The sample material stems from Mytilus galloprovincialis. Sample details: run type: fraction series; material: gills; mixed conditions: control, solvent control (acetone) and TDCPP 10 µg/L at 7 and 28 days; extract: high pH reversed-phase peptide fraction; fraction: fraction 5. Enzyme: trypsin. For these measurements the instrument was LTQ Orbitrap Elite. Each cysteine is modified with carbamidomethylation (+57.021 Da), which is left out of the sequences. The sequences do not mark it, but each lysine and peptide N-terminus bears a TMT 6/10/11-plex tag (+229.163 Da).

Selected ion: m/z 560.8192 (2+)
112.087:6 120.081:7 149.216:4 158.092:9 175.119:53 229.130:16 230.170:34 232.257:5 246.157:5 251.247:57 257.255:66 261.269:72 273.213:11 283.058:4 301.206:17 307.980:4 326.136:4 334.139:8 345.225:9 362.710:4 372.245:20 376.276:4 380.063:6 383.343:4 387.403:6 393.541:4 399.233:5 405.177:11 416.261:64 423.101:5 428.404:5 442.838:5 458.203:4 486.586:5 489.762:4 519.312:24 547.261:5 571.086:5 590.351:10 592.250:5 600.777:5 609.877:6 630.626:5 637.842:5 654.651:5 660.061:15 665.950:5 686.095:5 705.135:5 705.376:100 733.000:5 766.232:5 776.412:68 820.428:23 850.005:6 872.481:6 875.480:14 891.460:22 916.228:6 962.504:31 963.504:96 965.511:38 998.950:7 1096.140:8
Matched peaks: 112.087 = Imm-R-NH3, 120.081 = Imm-F, 158.092 = y_1-NH3, 175.119 = y_1, 229.130 = y_2-NH3, 230.170 = tag ion, 246.157 = y_2, 273.213 = a_1, 301.206 = b_1, 334.139 = int FAD, 345.225 = y_3, 372.245 = b_2, 399.233 = y_4-NH3, 405.177 = int AFAD, 416.261 = y_4, 519.312 = b_3, 590.351 = b_4, 705.376 = b_5, 776.412 = b_6, 820.428 = y_8, 875.480 = b_7
Candidate sequences: {"AAFADAVAR": 0.99}
PTMs: only the fixed ones
Formula: C47[13C]4H82N13[15N]O14
Precursor error: -0.1 ppm
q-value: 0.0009
Protein match: Far upstream element-binding protein (MGAL_10B027877, A0A8B6FWW3)
Location: 14-22
Organism: Mytilus galloprovincialis
Neutral mass: 1119.624 Da
Residues the ladder does not order: none